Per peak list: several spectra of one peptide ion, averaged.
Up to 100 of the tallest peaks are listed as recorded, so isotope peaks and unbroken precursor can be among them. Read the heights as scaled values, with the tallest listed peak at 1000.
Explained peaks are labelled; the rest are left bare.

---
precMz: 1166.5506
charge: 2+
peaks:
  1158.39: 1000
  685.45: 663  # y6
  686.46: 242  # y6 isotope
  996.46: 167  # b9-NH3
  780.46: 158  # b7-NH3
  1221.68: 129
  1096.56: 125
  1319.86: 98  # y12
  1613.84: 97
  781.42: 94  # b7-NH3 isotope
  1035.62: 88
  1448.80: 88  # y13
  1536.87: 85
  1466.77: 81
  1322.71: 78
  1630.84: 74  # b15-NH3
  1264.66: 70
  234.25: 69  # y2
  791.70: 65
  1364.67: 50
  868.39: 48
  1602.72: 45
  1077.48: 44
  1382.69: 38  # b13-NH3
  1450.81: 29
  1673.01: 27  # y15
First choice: QTSEVDHSEVSVTTFPEQPSK
Certainty: 90%
Not ruled out: -
Modified residues: none

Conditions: Organism(s): Zea mays. Fragmentation | HCD. Fragment masses are of low resolution, good to about 0.5 m/z.